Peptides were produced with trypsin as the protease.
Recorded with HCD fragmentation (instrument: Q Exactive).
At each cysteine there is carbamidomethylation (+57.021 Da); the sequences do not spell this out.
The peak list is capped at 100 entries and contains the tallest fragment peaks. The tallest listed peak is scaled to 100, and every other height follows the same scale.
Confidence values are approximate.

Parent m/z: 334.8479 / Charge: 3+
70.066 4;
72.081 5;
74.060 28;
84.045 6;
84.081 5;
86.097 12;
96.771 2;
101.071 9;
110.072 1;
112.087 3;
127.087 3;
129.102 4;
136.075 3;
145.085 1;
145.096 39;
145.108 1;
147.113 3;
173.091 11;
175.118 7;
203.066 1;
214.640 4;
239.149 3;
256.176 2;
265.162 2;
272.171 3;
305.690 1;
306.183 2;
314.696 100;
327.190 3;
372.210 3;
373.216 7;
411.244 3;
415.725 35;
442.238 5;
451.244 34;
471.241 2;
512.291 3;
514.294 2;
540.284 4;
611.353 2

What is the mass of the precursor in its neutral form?
By the relation M = (m/z − 1.00728) × 3, M is 1001.522 Da.

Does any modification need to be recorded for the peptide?
No, none.

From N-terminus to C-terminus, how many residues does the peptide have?
Peptide length = 9 residues.

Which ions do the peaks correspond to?
175.12 y1 +R, 373.22 y3 +PT, 265.16 y4++ +R, 314.70 y5++ +V, 372.21 y6++ +D, 415.73 y7++ +S, 451.24 y8++ +A, 173.09 b2 +TA, 512.29 y4-NH3, 611.35 y5-NH3, 305.69 y5-H2O++, 306.18 y5-NH3++, 442.24 y8-H2O++, 74.06 a1, 145.10 a2, 203.07 internal SD, 256.18 internal VR, 70.07 imm P, 72.08 imm V, 112.09 imm R-NH3

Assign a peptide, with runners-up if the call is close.
TASDVRPTR [secure, 99%]

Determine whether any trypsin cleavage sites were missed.
None present.

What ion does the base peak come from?
Peak at m/z 314.696, assigned y5++: the last 5 residues (VRPTR), charge 2+.

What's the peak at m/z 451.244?
m/z 451.244 is due to y8++, that is, the last 8 residues (ASDVRPTR), charge 2+.

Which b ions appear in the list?
b2.